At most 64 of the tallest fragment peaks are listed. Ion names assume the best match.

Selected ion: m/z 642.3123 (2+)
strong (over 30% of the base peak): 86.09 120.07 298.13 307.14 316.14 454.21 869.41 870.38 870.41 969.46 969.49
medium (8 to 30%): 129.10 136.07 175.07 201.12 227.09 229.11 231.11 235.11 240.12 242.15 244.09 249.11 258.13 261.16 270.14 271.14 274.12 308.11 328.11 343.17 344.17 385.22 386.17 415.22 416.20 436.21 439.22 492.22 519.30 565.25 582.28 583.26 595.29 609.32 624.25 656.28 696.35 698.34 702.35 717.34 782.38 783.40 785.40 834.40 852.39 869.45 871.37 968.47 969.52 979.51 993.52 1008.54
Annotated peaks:
307.14 → y2+ +C(+57.02)K
454.21 → y3+ +F
782.38 → y6+ +SLQ
869.41 → y7+ +S
968.47 → y8+ +V
316.14 → b3+ +DSL
415.22 → b4+ +V
702.35 → b7+ +SSL
129.10 → y1-H2O+
852.39 → y7-NH3+
298.13 → b3-H2O+
175.07 → a2+
86.09 → immonium L/I
Proposed peptide: DSLVSSLQFC(+57.02)K
Conf.: 99%
Mods: carbamidomethylation on C10 | Formula: C55H90N14O19S | Theoretical neutral mass: 1282.6227 Da | Precursor mass error: -9.9 ppm | Matched intensity: 31% | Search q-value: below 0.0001 | Source protein: Cleavage and polyadenylation specificity factor subunit 2 (CPSF2, Q9P2I0) | Protein's organism: Homo sapiens | Measured neutral mass: 1282.610 Da | Order not shown by the fragments: D1-L3, S6-L7, C10-K11

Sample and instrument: The specimen is from Homo sapiens. The sample: strain: induced pluripotent stem cell line 606A1, passage 46; material: cell lysate. Protease: trypsin. These spectra were measured on TripleTOF 5600.